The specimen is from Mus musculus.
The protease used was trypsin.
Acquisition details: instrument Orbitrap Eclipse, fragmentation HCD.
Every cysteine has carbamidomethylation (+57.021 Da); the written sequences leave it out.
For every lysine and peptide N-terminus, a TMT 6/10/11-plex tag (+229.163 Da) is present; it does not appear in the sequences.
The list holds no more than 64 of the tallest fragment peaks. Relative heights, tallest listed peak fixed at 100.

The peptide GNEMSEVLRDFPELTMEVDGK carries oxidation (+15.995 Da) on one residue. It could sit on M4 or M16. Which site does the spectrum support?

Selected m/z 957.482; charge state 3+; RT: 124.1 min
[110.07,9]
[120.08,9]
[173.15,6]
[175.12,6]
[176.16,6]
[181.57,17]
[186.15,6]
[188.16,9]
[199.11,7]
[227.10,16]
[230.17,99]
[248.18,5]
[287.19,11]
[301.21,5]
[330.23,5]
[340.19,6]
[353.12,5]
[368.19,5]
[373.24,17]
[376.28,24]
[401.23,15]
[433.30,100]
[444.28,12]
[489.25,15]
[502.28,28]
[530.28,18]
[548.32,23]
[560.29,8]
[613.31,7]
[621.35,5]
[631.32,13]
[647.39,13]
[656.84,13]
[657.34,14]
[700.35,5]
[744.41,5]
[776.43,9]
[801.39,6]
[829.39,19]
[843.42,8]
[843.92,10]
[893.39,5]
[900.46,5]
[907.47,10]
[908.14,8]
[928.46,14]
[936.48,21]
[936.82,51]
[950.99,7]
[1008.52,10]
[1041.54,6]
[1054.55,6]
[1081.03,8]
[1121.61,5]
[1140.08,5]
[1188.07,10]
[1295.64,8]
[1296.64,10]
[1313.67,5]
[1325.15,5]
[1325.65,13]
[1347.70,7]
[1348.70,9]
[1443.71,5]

Supporting ion data: b9++ at 631.32, y6+ at 907.47 and y7+ at 1008.52. Fit: M4, not M16. The modified site is M4, giving GNEM(ox)SEVLRDFPELTMEVDGK.

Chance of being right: 99%
Annotated peaks:
mz,ion
433.30,y2+
230.17,whole tag
502.28,a3+
376.28,y1+
548.32,y3+
829.39,b6-CH4SO+
530.28,b3+
373.24,a2+
401.23,b2+
928.46,b7-CH4SO+
647.39,y4+
631.32,b9++
287.19,b1+
1008.52,y7+
907.47,y6+
1348.70,y10+ M+1
120.08,F immonium
776.43,y5+
1347.70,y10+
613.31,b4-CH4SO+
340.19,internal PEL
1041.54,b8-CH4SO+
700.35,b5-CH4SO+
893.39,b6+
1121.61,y8+